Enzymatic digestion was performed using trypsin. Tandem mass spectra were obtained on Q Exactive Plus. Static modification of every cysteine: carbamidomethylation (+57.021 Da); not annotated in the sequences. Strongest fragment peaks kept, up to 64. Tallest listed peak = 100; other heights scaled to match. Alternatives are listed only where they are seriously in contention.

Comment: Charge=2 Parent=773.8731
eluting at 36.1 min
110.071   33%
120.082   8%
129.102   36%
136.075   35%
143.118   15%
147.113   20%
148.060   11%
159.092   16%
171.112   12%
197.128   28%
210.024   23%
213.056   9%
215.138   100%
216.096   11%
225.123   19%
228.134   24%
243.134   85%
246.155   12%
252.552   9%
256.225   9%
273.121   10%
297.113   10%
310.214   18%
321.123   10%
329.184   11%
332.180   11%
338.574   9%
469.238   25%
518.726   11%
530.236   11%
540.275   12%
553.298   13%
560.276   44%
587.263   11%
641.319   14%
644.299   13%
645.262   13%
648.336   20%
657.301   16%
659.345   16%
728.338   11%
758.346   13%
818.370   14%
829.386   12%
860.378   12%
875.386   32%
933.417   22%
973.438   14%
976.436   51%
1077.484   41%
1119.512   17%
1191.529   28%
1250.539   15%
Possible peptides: {"ELINTTGDYAHIAE": "confident"}
Calculated monoisotopic mass: 1545.7311 Da
Precursor mass error: +0.4 ppm
Share of listed intensity explained: 54%
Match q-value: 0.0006
Precursor neutral mass: 1545.732 Da
Residues whose order the peaks leave open: E1-L2, D8-Y9, I12-A13
Fragment assignments: {"y1": 148.060, "y3": 332.180, "y4": 469.238, "y5": 540.275, "y7": 818.370, "y8": 875.386, "y9": 976.436, "y10": 1077.484, "y11": 1191.529, "b2": 243.134, "y10-18^2": 530.236, "y11-18^2": 587.263, "y12-17^2": 644.299, "b2-18": 225.123, "b5-18": 553.298, "a2": 215.138, "internal-NT": 216.096, "internal-IN": 228.134, "internal-INT": 329.184, "immonium H": 110.071, "immonium Y": 136.075}